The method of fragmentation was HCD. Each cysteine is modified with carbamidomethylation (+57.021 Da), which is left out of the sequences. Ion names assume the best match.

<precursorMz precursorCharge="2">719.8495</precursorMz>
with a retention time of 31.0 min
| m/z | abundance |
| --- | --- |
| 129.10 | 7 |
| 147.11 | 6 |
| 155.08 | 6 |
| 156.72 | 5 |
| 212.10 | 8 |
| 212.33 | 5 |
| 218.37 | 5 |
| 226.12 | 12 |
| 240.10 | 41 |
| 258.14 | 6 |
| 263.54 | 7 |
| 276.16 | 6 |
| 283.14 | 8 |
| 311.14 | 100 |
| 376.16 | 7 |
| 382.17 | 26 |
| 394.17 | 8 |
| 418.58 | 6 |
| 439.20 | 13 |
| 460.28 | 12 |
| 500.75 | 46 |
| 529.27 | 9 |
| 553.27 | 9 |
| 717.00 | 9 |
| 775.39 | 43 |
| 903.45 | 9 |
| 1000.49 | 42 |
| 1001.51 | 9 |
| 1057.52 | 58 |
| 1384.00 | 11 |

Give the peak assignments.
y1 +K	147.11
y2 +E	276.16
y4 +AL	460.28
y7 +GEE	775.39
y8 +Q	903.45
y9 +P	1000.49
y9++	500.75
y10 +G	1057.52
y10++	529.27
b2 +(pyro)-QQ	240.10
b3 +A	311.14
b4 +A	382.17
b5 +G	439.20
y1-H2O	129.10
y2-H2O	258.14
a2	212.10
a3	283.14
int. GP	155.08
int. PQ	226.12

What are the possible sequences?
(pyro)-QQAAGPQGEEALEK
Match confidence: 0.99